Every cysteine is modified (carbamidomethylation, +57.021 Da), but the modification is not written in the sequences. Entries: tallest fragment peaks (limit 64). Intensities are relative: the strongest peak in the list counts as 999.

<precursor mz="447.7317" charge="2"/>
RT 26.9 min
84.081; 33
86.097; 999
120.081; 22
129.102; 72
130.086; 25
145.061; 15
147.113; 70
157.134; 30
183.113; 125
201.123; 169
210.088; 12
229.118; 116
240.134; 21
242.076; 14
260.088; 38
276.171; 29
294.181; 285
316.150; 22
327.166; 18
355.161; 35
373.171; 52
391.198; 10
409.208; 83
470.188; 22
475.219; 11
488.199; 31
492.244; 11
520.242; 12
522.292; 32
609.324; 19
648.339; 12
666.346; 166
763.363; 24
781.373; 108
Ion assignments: 84.08: imm(K-NH3), 86.10: imm(L/I), 120.08: imm(F), 129.10: y_1-H2O, 130.09: y_1-NH3, 145.06: int. GS, 147.11: y_1, 201.12: a_2, 229.12: b_2, 242.08: int. DGS-H2O, 260.09: int. DGS, 276.17: y_2-H2O, 294.18: y_2, 316.15: int. SLD, 355.16: b_4-H2O, 373.17: b_4, 391.20: y_3-H2O, 409.21: y_3, 522.29: y_4, 609.32: y_5, 648.34: y_6-H2O, 666.35: y_6, 763.36: y_7-H2O, 781.37: y_7
Call: LDGSLDFK
Reliability: firm, 99%
Not ruled out: none
Modified residues: none | Elemental formula: C40H63N9O14 | Backbone bonds with an ion: 7 of 7 | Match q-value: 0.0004 | Order not shown by the fragments: none

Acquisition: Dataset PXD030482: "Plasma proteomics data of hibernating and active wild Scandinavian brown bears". Source species: Ursus arctos arctos. The proteins underwent trypsin digestion. Measured on Q Exactive HF (HCD).